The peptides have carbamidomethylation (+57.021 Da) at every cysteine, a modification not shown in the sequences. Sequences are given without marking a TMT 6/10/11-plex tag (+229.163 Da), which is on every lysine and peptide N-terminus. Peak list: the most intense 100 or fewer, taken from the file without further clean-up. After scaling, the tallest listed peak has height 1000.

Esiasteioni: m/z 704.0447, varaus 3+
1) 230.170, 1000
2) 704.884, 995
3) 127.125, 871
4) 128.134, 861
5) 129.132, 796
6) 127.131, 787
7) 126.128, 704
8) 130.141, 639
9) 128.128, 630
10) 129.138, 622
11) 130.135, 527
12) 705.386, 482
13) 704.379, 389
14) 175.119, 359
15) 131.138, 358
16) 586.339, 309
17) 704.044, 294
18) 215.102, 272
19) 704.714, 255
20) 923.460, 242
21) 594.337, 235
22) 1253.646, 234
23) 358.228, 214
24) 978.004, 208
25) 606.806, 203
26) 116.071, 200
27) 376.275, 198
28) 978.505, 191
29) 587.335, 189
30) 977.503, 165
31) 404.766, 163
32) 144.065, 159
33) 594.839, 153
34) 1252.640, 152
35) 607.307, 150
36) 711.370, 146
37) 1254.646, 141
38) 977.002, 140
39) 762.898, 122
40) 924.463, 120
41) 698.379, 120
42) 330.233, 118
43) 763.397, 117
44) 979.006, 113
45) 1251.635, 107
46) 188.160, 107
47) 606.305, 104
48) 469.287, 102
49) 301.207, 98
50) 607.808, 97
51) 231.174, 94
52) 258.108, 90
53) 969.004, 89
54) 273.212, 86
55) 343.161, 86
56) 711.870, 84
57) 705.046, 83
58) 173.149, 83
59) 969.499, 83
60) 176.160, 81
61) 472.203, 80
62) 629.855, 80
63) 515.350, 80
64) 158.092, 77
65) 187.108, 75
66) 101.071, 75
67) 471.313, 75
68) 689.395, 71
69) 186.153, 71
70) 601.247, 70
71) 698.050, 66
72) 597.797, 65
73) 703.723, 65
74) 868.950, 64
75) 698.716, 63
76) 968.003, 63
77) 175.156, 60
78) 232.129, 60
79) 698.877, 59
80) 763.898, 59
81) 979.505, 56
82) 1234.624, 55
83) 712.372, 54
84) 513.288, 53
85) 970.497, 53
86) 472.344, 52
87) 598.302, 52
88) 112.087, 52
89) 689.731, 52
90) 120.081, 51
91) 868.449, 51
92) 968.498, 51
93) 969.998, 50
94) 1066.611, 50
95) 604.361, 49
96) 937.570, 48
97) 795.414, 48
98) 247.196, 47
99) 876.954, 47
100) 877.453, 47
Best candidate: QLDEKDAM(diox)VSQLSR
Confidence: 90%
Theoretical neutral mass: 2109.1142 Da; Precursor mass error: -0.9 ppm; Explained intensity: 63%; Bond coverage: 9 of 13; Organism: Mus musculus; Order taken from the database: K5-D6, V9-Q11, L12-S13
Peak annotations: 175.119 (y1), 689.395 (y6), 923.460 (y8), 698.379 (y10^2+), 762.898 (y11^2+), 876.954 (y13^2+), 358.228 (b1), 471.313 (b2), 586.339 (b3), 594.337 (b6^2+), 629.855 (b7^2+), 711.370 (b8^2+), 868.449 (b11^2+), 158.092 (y1-NH3), 795.414 (b10-H2O^2+), 330.233 (a1), 704.044 (p^3+), 101.071 (imm Q), 112.087 (imm R-NH3), 230.170 (whole tag), 126.128 (tag reporter), 127.125 (tag reporter), 127.131 (tag reporter), 128.128 (tag reporter), 128.134 (tag reporter), 129.132 (tag reporter), 129.138 (tag reporter), 130.135 (tag reporter), 130.141 (tag reporter), 131.138 (tag reporter), 231.174 (whole tag 13C), 594.839 (b6^2+ 13C), 698.877 (y10^2+ 13C), 704.379 (p^3+ 13C), 704.714 (p^3+ 13C2), 705.046 (p^3+ 13C3), 711.870 (b8^2+ 13C), 712.372 (b8^2+ 13C2), 763.397 (y11^2+ 13C), 763.898 (y11^2+ 13C2), 868.950 (b11^2+ 13C), 877.453 (y13^2+ 13C), 924.463 (y8 13C)

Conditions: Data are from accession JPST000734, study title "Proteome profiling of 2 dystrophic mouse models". Source organism: Mus musculus. Recorded for this sample: strain: C57BL/6 background; material: tibialis anterior muscle; health: mixed: healthy and Duchenne muscular dystrophy models; multiplexed genotypes: wild type, mdx, mdx52 (3 mice each); fraction: IEF fraction 51. The protease here was trypsin. The spectra come from Q Exactive, and fragmentation was by HCD.